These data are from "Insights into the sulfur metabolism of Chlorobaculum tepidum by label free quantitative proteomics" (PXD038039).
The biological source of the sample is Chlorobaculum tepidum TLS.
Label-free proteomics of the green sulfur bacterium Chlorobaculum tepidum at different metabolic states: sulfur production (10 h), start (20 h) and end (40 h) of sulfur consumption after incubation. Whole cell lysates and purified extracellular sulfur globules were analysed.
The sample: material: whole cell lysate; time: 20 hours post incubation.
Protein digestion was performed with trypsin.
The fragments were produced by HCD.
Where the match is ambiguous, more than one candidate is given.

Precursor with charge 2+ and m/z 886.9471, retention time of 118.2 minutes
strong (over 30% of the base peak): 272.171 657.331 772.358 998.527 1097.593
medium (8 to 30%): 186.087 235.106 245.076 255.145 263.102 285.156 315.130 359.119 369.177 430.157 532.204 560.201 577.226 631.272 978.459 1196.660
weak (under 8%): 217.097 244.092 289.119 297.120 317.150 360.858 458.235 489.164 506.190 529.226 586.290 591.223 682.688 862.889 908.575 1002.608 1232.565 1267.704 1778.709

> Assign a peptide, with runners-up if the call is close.
FDENAVVLLN[+0.9840]AQGEPR
Probability: 0.99

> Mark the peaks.
y2 (272.171); y4 (458.235); y5 (586.290); y6 (657.331); y7 (772.358); y9 (998.527); y10 (1097.593); y11 (1196.660); y12 (1267.704); b2 (263.102); b4 (506.190); b5 (577.226); y2-NH3 (255.145); b4-NH3 (489.164); b5-NH3 (560.201); a2 (235.106); internal NA (186.087); internal EN (244.092); internal DE (245.076); internal NAV (285.156); internal ENA-H2O (297.120); internal ENA (315.130); internal DEN (359.119); internal DENA (430.157)

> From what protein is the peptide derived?
Large ribosomal subunit protein uL14 (rplN, Q8KAI2), residues 79 to 94.